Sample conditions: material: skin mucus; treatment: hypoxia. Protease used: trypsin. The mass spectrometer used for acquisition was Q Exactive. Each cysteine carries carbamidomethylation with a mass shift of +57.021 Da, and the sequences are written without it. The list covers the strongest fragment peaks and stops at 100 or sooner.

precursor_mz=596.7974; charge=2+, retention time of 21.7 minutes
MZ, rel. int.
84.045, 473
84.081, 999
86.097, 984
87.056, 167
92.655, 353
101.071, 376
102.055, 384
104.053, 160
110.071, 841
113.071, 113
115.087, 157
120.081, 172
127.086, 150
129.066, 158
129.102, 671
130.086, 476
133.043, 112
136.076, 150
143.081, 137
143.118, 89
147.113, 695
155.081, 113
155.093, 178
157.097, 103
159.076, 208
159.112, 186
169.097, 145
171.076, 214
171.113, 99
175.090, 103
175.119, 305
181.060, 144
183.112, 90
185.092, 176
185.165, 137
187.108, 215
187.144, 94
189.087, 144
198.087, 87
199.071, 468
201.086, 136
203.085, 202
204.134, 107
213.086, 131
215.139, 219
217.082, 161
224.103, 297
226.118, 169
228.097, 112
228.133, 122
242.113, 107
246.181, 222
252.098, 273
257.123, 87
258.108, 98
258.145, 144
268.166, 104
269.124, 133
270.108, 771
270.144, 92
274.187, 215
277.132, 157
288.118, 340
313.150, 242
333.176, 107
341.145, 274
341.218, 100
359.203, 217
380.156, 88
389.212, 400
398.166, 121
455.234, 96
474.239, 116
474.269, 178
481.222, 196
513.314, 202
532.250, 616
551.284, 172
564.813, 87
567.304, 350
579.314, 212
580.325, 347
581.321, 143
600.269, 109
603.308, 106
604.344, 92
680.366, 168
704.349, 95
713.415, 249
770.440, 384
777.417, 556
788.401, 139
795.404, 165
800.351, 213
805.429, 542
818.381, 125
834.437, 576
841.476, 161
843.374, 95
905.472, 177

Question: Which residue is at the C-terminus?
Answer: K = lysine.

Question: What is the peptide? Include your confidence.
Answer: {"ESAAGPTSM[+15.9949]VVK": 0.99}

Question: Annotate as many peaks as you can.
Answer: imm(K-NH3) (84.081), b3-H2O (270.108), y1 (147.113), y1-H2O (129.102), y8 (834.437), y7 (777.417), y1-NH3 (130.086), imm(E-H2O) (84.045), b2-H2O (199.071), y7++ (389.212), y8-CH4SO (770.440), a1 (102.055), b3 (288.118), b4-H2O (341.145), y7-CH4SO (713.415), y2 (246.181), y5 (579.314), y9 (905.472), int AGP (226.118), y6 (680.366), y9-CH4SO (841.476), b2 (217.082), imm(M) (104.053), a2 (189.087), b5-H2O (398.166)